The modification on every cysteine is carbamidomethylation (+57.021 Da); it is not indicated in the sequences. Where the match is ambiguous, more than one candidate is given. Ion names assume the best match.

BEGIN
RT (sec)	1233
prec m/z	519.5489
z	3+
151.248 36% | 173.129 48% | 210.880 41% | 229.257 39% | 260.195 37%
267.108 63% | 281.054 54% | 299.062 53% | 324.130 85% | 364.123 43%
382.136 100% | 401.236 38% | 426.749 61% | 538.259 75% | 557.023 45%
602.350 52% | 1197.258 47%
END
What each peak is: y4 538.259, b2 267.108, b3 382.136, b3-H2O 364.123
Potential peptides:
  EHDMVDYEYNNK [90%]
Mods: none
Mass error: -0.0 ppm
Share of listed intensity explained: 31%
Neutral mass: 1555.625 Da
Stretches of unproven order: E1-H2, M4-E8, Y9-K12

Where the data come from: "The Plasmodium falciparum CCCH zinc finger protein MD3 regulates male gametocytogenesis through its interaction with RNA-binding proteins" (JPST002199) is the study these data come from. Recorded for this sample: organism: Plasmodium falciparum. The peptides come from proteins digested with trypsin. Ions fragmented via HCD.